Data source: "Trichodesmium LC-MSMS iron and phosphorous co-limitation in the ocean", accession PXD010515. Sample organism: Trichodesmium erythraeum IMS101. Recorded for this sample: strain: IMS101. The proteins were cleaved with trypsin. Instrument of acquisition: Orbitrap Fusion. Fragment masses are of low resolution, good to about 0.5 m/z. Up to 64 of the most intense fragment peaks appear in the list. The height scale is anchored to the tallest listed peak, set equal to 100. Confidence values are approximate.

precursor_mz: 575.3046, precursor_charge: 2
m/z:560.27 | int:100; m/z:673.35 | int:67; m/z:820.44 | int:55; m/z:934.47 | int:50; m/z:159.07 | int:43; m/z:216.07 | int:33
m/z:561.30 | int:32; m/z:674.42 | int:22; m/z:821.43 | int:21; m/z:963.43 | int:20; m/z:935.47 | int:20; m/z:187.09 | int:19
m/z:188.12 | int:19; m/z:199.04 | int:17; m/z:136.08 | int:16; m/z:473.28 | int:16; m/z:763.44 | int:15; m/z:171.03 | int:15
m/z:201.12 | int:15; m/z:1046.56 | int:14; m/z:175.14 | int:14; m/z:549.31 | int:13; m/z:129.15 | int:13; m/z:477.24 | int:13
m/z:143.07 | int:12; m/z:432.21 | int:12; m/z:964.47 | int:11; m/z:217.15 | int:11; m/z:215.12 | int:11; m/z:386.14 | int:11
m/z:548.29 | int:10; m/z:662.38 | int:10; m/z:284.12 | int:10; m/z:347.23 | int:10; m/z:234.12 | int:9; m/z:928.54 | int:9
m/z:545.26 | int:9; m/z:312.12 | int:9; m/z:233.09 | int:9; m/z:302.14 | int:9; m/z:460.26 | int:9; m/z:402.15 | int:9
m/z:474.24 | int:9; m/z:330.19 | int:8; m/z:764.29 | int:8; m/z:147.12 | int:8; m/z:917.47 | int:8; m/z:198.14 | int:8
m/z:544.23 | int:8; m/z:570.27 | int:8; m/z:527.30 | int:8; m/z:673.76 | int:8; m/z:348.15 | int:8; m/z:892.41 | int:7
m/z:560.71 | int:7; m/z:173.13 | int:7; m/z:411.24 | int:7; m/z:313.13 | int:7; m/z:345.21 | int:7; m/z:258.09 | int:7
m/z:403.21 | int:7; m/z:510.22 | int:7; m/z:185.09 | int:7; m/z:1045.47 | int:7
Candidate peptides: {"NTNFISANLR": 0.99}
Elemental formula: C49H80N16O16; Theoretical neutral mass: 1148.5938 Da; Share of listed intensity explained: 46%; Bonds covered: 7 of 9; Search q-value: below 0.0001; Protein's organism: Trichodesmium erythraeum; Measured neutral mass: 1148.595 Da; Order taken from the database: N1-T2, N8-L9
What each peak is:
- 560.27: y5
- 673.35: y6
- 820.44: y7
- 934.47: y8
- 216.07: b2
- 821.43: y7 13C
- 935.47: y8 13C
- 199.04: b2-NH3
- 473.28: y4
- 175.14: y1
- 477.24: b4
- 312.12: b3-H2O
- 302.14: a3
- 460.26: b4-NH3
- 402.15: y3
- 330.19: b3
- 917.47: y8-NH3
- 198.14: b2-H2O